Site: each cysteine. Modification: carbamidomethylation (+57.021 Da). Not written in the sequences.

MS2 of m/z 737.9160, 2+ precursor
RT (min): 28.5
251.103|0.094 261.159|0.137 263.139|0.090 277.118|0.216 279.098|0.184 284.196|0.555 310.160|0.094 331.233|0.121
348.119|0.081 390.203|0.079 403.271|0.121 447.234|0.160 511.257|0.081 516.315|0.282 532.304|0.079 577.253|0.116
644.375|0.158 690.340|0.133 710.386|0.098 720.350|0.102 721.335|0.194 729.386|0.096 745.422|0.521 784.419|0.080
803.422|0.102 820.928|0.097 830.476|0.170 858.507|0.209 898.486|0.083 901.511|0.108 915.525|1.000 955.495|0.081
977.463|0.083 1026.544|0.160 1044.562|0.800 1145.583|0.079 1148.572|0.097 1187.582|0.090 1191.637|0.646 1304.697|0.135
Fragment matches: {"331.233": "y3", "516.315": "y5", "644.375": "y6", "745.422": "y7", "858.507": "y8", "915.525": "y9", "1044.562": "y10", "1191.637": "y11", "284.196": "b3", "898.486": "y9-NH3", "1026.544": "y10-H2O", "261.159": "internal LF", "277.118": "internal FE", "390.203": "internal LFE"}
Suggested sequence: VALFEGLTQGQLAK [0.99]
Modified residues: none; Elemental formula: C67H111N17O20; Monoisotopic mass: 1473.8191 Da; Mass error: -1.1 ppm; Cleavages seen: 8 of 13; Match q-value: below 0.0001; Measured neutral mass: 1473.817 Da; Order not fixed by the main ion series: V1-L3, G10-Q11, L12-K14

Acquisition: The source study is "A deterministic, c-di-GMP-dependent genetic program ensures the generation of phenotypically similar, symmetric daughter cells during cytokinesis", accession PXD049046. The sample is from Myxococcus xanthus. Cells with biotin 100 µM and cephalexin 35 µg/ml for 4 h; RIPA lysis, streptavidin bead enrichment, on-bead trypsin digest, C18 desalting; nanoLC C18 40 min gradient, Orbitrap Exploris 480, data-dependent acquisition. The sample: material: cells; treatment: biotin 100 µM and cephalexin 35 µg/ml; time: 4 h; medium: 1% CTT liquid medium; extract: streptavidin enrichment of biotinylated proteins, on-bead tryptic digest. Peptides were produced with trypsin as the protease. Acquired on Orbitrap Exploris 480 with HCD.